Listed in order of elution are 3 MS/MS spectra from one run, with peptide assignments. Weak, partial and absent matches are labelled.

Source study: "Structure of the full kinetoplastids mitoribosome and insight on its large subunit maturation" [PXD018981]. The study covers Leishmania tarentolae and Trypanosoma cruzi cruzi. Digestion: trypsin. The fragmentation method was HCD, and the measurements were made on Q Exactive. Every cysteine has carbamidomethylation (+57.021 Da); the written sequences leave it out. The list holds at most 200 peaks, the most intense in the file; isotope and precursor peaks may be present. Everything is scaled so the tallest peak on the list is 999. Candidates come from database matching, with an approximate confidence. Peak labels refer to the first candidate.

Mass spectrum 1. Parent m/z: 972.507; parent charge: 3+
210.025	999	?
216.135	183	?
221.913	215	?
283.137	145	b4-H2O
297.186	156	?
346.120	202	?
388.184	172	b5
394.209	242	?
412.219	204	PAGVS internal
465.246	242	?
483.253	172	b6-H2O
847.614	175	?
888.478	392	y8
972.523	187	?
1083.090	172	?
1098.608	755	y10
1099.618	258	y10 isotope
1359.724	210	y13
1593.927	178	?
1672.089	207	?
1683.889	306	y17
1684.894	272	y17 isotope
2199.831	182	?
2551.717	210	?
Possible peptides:
- AASASIASEEVSKPAGVSSSPLPLSTSLDR with an M+1 precursor [possible, 60%]

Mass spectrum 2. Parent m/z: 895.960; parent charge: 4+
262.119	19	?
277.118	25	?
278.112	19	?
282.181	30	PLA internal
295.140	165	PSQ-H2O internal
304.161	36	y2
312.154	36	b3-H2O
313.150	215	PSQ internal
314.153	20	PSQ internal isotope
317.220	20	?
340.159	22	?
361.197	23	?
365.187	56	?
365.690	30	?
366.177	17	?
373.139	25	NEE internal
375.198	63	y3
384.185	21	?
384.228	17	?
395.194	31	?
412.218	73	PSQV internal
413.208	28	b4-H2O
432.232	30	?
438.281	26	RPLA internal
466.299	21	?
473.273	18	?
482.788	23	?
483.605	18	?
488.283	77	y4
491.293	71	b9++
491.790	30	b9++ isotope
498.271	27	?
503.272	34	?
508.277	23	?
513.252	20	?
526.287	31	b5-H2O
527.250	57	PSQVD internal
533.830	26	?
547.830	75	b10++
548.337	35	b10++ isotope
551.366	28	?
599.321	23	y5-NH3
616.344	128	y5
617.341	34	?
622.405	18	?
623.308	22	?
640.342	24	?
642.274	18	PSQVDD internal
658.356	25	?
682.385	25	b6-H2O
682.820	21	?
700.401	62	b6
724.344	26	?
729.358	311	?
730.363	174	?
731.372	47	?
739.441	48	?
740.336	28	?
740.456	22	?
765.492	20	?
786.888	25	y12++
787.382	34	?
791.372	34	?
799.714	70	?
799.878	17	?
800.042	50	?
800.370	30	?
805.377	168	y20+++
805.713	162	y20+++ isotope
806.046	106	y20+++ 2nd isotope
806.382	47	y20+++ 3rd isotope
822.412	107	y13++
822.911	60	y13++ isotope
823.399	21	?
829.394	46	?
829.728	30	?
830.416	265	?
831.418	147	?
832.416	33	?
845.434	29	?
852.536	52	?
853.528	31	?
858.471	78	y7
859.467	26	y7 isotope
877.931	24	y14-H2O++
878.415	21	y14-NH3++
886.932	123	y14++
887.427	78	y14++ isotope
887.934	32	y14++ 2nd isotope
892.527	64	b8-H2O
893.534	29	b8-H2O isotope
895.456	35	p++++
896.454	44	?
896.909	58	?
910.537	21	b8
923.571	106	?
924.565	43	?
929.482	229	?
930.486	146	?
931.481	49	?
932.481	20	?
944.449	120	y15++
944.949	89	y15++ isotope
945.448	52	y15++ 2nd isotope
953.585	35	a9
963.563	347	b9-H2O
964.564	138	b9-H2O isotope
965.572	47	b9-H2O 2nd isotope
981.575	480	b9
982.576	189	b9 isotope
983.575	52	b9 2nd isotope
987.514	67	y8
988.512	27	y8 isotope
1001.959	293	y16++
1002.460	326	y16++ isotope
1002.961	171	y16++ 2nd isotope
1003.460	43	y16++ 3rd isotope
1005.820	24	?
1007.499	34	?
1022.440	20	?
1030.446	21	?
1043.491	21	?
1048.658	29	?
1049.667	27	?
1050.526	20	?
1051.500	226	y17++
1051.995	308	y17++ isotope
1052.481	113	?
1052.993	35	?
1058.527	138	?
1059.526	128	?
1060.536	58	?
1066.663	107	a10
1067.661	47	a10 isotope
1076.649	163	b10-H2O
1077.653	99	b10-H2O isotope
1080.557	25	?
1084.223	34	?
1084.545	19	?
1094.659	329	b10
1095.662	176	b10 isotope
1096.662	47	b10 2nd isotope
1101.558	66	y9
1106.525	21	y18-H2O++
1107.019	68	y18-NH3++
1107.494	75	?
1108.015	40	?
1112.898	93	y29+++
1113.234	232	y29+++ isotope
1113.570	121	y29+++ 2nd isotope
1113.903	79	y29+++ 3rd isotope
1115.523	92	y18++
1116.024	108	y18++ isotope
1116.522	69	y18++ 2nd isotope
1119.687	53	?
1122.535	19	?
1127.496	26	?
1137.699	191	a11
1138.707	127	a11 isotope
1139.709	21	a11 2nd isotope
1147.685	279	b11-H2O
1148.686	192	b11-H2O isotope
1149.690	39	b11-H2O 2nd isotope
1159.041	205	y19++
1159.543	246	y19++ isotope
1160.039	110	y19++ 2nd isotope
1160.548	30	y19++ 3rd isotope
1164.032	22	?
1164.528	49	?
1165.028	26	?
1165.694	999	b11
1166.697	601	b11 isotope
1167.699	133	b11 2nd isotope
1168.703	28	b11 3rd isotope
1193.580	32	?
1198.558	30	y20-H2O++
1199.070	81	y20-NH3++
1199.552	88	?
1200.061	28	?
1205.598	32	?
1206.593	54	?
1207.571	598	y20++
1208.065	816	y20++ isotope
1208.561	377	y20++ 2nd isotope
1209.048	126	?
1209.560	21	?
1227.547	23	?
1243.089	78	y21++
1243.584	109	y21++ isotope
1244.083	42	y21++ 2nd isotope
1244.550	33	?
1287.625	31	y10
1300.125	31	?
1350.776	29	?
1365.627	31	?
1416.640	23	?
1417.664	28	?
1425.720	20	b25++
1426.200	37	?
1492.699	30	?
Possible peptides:
- ELSTIRPLAIAPSQVDDEAREWNEEIQLAER with an M+2 precursor [confident, 99%]
Modifications: none
Bond coverage: 23 of 30
Residues whose order the peaks leave open: E1-L2, S3-R6, P7-L8, R20-E21, E30-R31

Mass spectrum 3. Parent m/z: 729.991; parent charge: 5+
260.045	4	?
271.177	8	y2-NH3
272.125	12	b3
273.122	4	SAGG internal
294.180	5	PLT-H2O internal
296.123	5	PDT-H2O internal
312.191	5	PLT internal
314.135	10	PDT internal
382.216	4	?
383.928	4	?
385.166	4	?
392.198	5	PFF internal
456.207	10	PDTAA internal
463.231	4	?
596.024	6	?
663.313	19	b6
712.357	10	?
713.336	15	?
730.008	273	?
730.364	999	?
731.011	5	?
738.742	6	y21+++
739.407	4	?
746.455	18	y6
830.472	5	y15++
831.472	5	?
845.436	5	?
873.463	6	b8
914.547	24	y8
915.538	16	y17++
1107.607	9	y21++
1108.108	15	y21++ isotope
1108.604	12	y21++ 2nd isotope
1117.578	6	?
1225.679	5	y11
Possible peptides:
- AEAPFFPLTASAGGLPDTAAVLAHLSSHPAPYVVLR with an M+2 precursor [probable, 90%]
Modifications: none
Bond coverage: 9 of 35
Residues whose order the peaks leave open: A1-A3, P4-F6, P7-L8, T9-L15, P16-A19, A20-V21, L22-L25, S26-H28, P29-A30, P31-R36